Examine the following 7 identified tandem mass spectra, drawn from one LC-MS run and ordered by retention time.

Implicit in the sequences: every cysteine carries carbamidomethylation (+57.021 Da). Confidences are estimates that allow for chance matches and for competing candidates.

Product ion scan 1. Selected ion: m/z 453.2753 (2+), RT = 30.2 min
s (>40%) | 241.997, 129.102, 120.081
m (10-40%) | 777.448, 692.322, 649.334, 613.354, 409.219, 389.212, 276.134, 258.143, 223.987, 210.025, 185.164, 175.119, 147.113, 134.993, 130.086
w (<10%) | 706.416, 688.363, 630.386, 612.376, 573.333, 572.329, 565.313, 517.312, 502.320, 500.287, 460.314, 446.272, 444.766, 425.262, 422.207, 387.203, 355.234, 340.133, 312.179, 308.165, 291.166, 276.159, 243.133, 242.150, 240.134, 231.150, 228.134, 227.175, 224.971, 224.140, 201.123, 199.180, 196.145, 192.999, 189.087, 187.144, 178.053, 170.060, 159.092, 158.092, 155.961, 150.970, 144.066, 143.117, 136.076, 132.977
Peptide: KFQLLEK [confident, 99%]
Theoretical neutral mass: 904.5382 Da; Bonds covered: 5 of 6
Identified fragments:
m/z 129.102: y1-H2O
m/z 120.081: imm(F)
m/z 130.086: y1-NH3
m/z 147.113: y1
m/z 777.448: y6
m/z 258.143: y2-H2O
m/z 613.354: y5-NH3
m/z 387.203: b3-NH3
m/z 276.159: y2
m/z 630.386: b5
m/z 502.320: y4
m/z 517.312: b4
m/z 500.287: b4-NH3
m/z 612.376: b5-H2O
m/z 355.234: internal QLL
m/z 444.766: p-NH3++

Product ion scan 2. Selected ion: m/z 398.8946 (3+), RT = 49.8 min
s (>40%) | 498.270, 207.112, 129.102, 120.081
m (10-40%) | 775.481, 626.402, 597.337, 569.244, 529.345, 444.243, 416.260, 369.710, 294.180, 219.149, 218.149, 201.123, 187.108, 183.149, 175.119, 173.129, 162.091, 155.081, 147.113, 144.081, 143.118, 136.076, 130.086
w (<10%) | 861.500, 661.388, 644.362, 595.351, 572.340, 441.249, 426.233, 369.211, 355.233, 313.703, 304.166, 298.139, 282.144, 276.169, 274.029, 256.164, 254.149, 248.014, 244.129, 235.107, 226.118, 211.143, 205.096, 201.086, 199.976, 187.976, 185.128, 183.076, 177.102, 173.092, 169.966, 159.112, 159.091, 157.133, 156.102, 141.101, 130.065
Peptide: SFVSIKDTVKA [fairly confident, 95%]
Theoretical neutral mass: 1193.6656 Da; Bonds covered: 5 of 10
Identified fragments:
m/z 120.081: imm(F)
m/z 207.112: a2
m/z 201.123: y2-NH3
m/z 218.149: y2
m/z 444.243: internal SIKD
m/z 235.107: b2
m/z 661.388: y6
m/z 159.112: y3++
m/z 644.362: y6-NH3
m/z 861.500: y8

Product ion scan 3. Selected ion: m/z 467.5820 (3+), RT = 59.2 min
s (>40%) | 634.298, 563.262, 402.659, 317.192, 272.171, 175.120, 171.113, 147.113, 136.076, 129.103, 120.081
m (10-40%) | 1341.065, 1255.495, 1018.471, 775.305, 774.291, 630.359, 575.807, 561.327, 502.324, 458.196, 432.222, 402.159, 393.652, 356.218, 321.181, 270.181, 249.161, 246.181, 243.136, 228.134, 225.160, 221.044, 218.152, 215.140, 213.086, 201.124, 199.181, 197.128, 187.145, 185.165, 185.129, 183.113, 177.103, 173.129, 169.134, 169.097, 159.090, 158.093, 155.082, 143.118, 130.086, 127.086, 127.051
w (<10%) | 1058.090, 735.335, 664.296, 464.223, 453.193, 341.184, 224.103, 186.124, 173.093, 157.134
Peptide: VAVIGGGNVAMDAAR [confident, 99%]
Theoretical neutral mass: 1399.7242 Da; Bonds covered: 8 of 14
Identified fragments:
m/z 634.298: y6
m/z 563.262: y5
m/z 317.192: y3
m/z 175.120: y1
m/z 171.113: b2
m/z 432.222: y4
m/z 143.118: a2
m/z 270.181: b3
m/z 228.134: internal IGG
m/z 158.093: y1-NH3
m/z 1018.471: y11

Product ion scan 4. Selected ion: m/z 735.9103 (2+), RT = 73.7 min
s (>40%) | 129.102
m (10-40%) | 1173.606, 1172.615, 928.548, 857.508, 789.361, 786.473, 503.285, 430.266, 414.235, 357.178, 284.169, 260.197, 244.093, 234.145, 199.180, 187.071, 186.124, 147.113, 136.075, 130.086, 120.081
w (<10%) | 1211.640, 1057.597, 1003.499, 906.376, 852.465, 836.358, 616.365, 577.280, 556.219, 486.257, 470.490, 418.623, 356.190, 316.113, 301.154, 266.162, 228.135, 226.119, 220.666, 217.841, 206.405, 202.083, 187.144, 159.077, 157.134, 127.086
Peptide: IGKDEAAGLINEIK [confident, 99%]
Theoretical neutral mass: 1469.8090 Da; Bonds covered: 9 of 13
Identified fragments:
m/z 129.102: y1-H2O
m/z 130.086: y1-NH3
m/z 503.285: y4
m/z 1172.615: y11
m/z 147.113: y1
m/z 414.235: b4
m/z 928.548: y9
m/z 786.473: y7
m/z 857.508: y8
m/z 260.197: y2
m/z 357.178: internal INE
m/z 616.365: y5
m/z 1057.597: y10
m/z 1211.640: b12
m/z 316.113: internal DEA
m/z 486.257: y4-NH3

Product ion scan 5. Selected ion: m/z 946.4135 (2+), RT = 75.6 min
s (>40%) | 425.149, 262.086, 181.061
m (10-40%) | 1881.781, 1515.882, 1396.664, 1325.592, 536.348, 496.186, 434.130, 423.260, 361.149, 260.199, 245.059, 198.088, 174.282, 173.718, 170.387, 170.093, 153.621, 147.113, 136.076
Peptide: NM(ox)YAADDGNCEVLYLK [confident, 99%]
Theoretical neutral mass: 1890.8128 Da; Bonds covered: 7 of 15
Identified fragments:
m/z 262.086: b2
m/z 425.149: b3
m/z 147.113: y1
m/z 136.076: imm(Y)
m/z 198.088: b2-CH4SO
m/z 361.149: b3-CH4SO
m/z 496.186: b4
m/z 245.059: b2-NH3
m/z 423.260: y3
m/z 260.199: y2
m/z 536.348: y4

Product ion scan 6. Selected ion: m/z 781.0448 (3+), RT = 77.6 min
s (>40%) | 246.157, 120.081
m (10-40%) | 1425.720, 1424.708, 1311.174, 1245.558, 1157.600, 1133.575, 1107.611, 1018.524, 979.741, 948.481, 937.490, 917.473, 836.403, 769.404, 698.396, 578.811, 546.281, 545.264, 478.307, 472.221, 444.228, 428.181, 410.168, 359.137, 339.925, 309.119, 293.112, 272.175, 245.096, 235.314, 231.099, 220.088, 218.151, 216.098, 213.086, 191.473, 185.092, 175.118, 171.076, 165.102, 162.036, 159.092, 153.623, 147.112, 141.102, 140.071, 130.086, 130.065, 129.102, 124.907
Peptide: ETNTPM(ox)NISETGISKEDFLAK [fairly confident, 90%]
Theoretical neutral mass: 2340.1155 Da; Bonds covered: 9 of 20
Identified fragments:
m/z 120.081: imm(F)
m/z 129.102: y1-H2O
m/z 147.112: y1
m/z 937.490: y8
m/z 948.481: y17++
m/z 428.181: b4-H2O
m/z 1425.720: y13 M+1
m/z 213.086: b2-H2O
m/z 130.086: y1-NH3
m/z 769.404: y14++
m/z 1107.611: y10
m/z 218.151: y2
m/z 478.307: y4
m/z 1424.708: y13
m/z 231.099: b2
m/z 359.137: internal PM(ox)N
m/z 472.221: internal PM(ox)NI

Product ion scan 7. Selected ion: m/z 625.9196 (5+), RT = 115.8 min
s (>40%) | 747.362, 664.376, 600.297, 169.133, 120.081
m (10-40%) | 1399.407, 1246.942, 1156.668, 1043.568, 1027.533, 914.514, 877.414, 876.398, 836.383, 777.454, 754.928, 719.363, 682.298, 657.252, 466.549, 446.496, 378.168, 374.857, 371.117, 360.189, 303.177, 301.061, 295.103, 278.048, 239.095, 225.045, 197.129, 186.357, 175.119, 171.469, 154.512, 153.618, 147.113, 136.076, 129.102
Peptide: MTRPNFEPVMNTAELHTIEHLGATFLR [fairly confident, 90%]
Theoretical neutral mass: 3124.5586 Da; Bonds covered: 10 of 26
Identified fragments:
m/z 120.081: imm(F)
m/z 169.133: internal PV-CO
m/z 664.376: y6
m/z 747.362: b6
m/z 600.297: b5
m/z 197.129: internal PV
m/z 876.398: b7
m/z 719.363: a6
m/z 175.119: y1
m/z 1027.533: y18++
m/z 1043.568: y9
m/z 1156.668: y10
m/z 914.514: y8
m/z 777.454: y7

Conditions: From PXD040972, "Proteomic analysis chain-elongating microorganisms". Peptides were generated by digestion with trypsin. Precursors were fragmented using HCD; instrument: Q Exactive.